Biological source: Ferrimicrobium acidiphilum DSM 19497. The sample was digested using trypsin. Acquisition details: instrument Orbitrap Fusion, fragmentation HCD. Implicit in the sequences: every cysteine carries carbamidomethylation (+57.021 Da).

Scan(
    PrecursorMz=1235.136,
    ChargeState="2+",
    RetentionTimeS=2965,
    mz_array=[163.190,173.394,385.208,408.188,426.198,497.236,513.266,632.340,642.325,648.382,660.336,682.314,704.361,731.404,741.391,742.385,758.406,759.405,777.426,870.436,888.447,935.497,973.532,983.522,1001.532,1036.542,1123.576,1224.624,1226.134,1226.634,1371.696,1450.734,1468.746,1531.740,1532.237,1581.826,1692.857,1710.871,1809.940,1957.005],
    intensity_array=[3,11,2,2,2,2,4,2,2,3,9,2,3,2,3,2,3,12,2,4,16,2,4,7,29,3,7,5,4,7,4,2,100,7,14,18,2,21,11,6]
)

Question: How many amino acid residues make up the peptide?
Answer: Residue count: 22.

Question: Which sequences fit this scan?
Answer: PSLSQFVELPFTSTSAEFNVLR
P(correct): 99%

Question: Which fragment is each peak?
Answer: b4 385.208; b5 513.266; a6 632.340; b6-H2O 642.325; y5 648.382; b6 660.336; b7-H2O 741.391; b7-NH3 742.385; b7 759.405; y6 777.426; b8-H2O 870.436; b8 888.447; y8 935.497; a9 973.532; b9-H2O 983.522; b9 1001.532; y9 1036.542; y10 1123.576; y11 1224.624; prec-H2O++ 1226.134; prec-NH3++ 1226.634; y12 1371.696; y13-H2O 1450.734; y13 1468.746; y14 1581.826; b16 1692.857; y15 1710.871; y16 1809.940; y17 1957.005

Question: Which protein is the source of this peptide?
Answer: Periplasmic oligopeptide-binding protein (oppA, A0A0D8FXN5), residues 292 to 313.

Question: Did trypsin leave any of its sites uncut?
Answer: None were missed.